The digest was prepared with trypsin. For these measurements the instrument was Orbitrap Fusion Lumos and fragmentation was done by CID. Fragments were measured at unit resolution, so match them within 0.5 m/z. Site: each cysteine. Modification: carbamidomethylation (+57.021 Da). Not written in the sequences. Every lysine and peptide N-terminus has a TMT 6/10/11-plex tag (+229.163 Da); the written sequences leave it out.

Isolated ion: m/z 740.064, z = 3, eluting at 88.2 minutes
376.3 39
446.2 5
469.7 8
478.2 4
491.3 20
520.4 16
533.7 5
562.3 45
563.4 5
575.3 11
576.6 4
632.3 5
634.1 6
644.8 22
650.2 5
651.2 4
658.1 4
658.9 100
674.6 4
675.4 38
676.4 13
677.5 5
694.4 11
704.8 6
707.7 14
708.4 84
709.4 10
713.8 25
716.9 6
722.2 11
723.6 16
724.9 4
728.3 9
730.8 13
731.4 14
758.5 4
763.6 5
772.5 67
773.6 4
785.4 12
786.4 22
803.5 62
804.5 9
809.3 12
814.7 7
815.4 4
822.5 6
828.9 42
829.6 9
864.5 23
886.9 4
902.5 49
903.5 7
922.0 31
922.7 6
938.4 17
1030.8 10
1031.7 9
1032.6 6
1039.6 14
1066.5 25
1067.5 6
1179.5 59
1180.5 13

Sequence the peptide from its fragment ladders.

The 3+ precursor ion, m/z 740.064, has neutral mass 2217.170 Da.

y ladder from the C-terminus, baseline water + proton = 19.018:
y1 376.3: +357.3 = K(+229.16)
y2 491.3: +115.0 = D
y3 562.3: +71.0 = A
y4 675.4: +113.1 = L/I
y5 803.5: +128.1 = Q
y6 902.5: +99.0 = V
y7 1039.6: +137.1 = H
Last y ion to MH+: 1178.6 = unidentified residues

Reading from the N-terminal end, the b series starts at a proton (1.007):
b2 446.2: +445.2 = a mass that would fit D + T, or E + S, after taking off the terminal +229.16
b3 575.3: +129.1 = E
b5 809.3: +234.0 = a mass that would fit A + Y, or F + S, or H + P, or M(+15.99) + S
b6 938.4: +129.1 = E
b7 1066.5: +128.1 = Q
b8 1179.5: +113.0 = L/I

So far the sequence reads [gap 445.2]E[gap 234.0]EQLHVQLADK, with masses in place of the unread parts. Any L could be I.

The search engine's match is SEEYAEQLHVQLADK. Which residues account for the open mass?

445.2 Da is [TMT6plex]-SE, whose residues add up to 445.238.
234.0 Da is YA, whose residues add up to 234.100.
Total: 2217.168 Da calculated, 2217.170 Da from the precursor.

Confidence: 99%
Peak identities:
376.3: y1
446.2: b2
491.3: y2
520.4: y7 2+
533.7: b7 2+
562.3: y3
563.4: y3 isotope
575.3: b3
658.9: b9 2+
675.4: y4
676.4: y4 isotope
708.4: b10 2+
772.5: b11 2+
785.4: y5-H2O
786.4: y5-NH3
803.5: y5
804.5: y5 isotope
809.3: b5
822.5: y12 2+
828.9: b12 2+
864.5: b13 2+
902.5: y6
903.5: y6 isotope
922.0: b14 2+
938.4: b6
1039.6: y7
1066.5: b7
1067.5: b7 isotope
1179.5: b8
1180.5: b8 isotope